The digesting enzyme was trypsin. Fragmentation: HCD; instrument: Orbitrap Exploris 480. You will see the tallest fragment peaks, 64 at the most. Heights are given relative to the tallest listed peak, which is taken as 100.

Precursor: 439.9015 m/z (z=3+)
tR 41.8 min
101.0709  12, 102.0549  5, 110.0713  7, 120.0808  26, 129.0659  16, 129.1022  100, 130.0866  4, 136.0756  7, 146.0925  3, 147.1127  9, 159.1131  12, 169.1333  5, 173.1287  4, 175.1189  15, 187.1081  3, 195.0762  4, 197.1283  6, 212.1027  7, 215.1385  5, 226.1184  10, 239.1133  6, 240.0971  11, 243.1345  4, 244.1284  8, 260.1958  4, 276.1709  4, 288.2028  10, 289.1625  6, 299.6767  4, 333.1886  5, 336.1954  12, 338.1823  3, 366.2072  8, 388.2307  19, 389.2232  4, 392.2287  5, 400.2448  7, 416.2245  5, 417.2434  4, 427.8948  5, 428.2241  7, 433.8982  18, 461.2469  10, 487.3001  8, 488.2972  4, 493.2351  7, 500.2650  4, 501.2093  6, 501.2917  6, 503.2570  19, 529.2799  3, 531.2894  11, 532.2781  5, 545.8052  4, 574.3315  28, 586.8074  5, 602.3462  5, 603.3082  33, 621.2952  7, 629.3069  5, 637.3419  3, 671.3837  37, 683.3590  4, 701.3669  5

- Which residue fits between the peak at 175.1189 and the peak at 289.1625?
  Observed 114.0436, residue mass 114.0429, matched to asparagine (N).

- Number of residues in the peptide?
  11 residues.

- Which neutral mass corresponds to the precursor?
  1316.683 Da, which is the difference m/z − 1.00728 multiplied by 3.

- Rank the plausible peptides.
  QQFDKPSVVNR (prob. 0.99)

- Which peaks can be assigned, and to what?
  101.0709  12 a1, 102.0549  5 unknown, 110.0713  7 unknown, 120.0808  26 F immonium, 129.0659  16 unknown, 129.1022  100 unknown, 130.0866  4 unknown, 136.0756  7 unknown, 146.0925  3 unknown, 147.1127  9 unknown, 159.1131  12 unknown, 169.1333  5 unknown, 173.1287  4 unknown, 175.1189  15 y1, 187.1081  3 unknown, 195.0762  4 unknown, 197.1283  6 unknown, 212.1027  7 unknown, 215.1385  5 unknown, 226.1184  10 unknown, 239.1133  6 b2-H2O, 240.0971  11 b2-NH3, 243.1345  4 unknown, 244.1284  8 unknown, 260.1958  4 unknown, 276.1709  4 unknown, 288.2028  10 unknown, 289.1625  6 y2, 299.6767  4 unknown, 333.1886  5 unknown, 336.1954  12 y6(2+), 338.1823  3 unknown, 366.2072  8 unknown, 388.2307  19 y3, 389.2232  4 unknown, 392.2287  5 unknown, 400.2448  7 y7(2+), 416.2245  5 unknown, 417.2434  4 unknown, 427.8948  5 unknown, 428.2241  7 unknown, 433.8982  18 p-H2O(3+), 461.2469  10 unknown, 487.3001  8 y4, 488.2972  4 unknown, 493.2351  7 unknown, 500.2650  4 unknown, 501.2093  6 b4-H2O, 501.2917  6 unknown, 503.2570  19 unknown, 529.2799  3 unknown, 531.2894  11 y9(2+), 532.2781  5 unknown, 545.8052  4 unknown, 574.3315  28 y5, 586.8074  5 y10-NH3(2+), 602.3462  5 unknown, 603.3082  33 unknown, 621.2952  7 unknown, 629.3069  5 b5-H2O, 637.3419  3 unknown, 671.3837  37 y6, 683.3590  4 unknown, 701.3669  5 unknown

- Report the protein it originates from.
  Small ribosomal subunit protein bS21 (rpsU, A0A3E4L322, Bacteroides intestinalis), residues 36 to 46.

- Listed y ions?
  y1, y2, y3, y4, y5, y6, y7 and y9.

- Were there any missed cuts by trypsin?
  No site was missed.

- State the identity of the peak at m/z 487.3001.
  At m/z 487.3001: y4, corresponding to the last 4 residues (VVNR), charge 1+.